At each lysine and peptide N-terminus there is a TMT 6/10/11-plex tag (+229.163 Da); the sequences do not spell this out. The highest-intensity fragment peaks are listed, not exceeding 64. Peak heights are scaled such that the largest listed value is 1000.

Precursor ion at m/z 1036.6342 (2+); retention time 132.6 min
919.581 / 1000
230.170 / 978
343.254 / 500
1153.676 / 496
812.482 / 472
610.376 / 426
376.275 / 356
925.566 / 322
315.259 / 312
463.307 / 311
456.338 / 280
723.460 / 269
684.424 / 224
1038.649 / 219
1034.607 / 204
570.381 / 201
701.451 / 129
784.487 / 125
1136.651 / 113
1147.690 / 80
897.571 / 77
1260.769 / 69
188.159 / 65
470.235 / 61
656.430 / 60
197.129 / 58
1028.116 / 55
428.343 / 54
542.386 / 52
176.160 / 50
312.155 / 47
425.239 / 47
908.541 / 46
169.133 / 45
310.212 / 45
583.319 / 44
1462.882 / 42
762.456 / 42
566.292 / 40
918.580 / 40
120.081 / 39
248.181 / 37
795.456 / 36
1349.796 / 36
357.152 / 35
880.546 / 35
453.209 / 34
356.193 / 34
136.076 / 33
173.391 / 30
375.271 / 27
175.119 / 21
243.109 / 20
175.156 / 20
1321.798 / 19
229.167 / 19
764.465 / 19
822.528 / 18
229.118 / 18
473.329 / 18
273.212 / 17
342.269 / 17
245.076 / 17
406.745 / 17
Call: ILNNQLIDPVIFSK
Certainty: high, 99%
Formula: C91[13C]8H164N20[15N]2O25
Monoisotopic mass: 2071.2447 Da
Mass error: +4.4 ppm
Intensity explained: 91%
Source protein: Uncharacterized protein, isoform A (Dmel\CG46466, A0A6H2EEL7)
Location: 48-61
Organism: Drosophila melanogaster
Peak identities:
919.581 / 1000 y6
230.170 / 978 whole tag
343.254 / 500 b1
1153.676 / 496 b8
812.482 / 472 b5
610.376 / 426 y3
376.275 / 356 y1
925.566 / 322 b6
315.259 / 312 a1
463.307 / 311 y2
456.338 / 280 b2
723.460 / 269 y4
684.424 / 224 b4
1038.649 / 219 b7
1034.607 / 204 y7
570.381 / 201 b3
701.451 / 129 ?
784.487 / 125 a5
1136.651 / 113 b8-NH3
1147.690 / 80 y8
897.571 / 77 a6
1260.769 / 69 y9
188.159 / 65 ?
470.235 / 61 LNNQ internal
656.430 / 60 a4
197.129 / 58 PV internal
1028.116 / 55 precursor-NH3²⁺
428.343 / 54 a2
542.386 / 52 a3
176.160 / 50 ?
312.155 / 47 DPV internal
425.239 / 47 IDPV internal
908.541 / 46 b6-NH3
169.133 / 45 PV-CO internal
310.212 / 45 PVI internal
583.319 / 44 ?
1462.882 / 42 b11
762.456 / 42 ?
566.292 / 40 ?
918.580 / 40 ?
120.081 / 39 imm(F)
248.181 / 37 ?
795.456 / 36 b5-NH3
1349.796 / 36 b10
357.152 / 35 NNQ internal
880.546 / 35 ?
453.209 / 34 ?
356.193 / 34 NQL internal
136.076 / 33 ?
173.391 / 30 ?
375.271 / 27 ?
175.119 / 21 ?
243.109 / 20 NQ internal
175.156 / 20 ?
1321.798 / 19 a10
229.167 / 19 ?
764.465 / 19 ?
822.528 / 18 y5
229.118 / 18 ID internal
473.329 / 18 ?
273.212 / 17 ?
342.269 / 17 ?
245.076 / 17 ?
406.745 / 17 ?

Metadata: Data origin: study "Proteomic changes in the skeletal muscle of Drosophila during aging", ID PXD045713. This sample is of Drosophila melanogaster origin. Recorded for this sample: run type: fraction series; strain: w1118; material: thorax (skeletal muscle), male; mixed conditions: age 1 week and 8 weeks; fraction: 12. Proteolysis: trypsin. For these measurements the instrument was Orbitrap Fusion and fragmentation was done by HCD.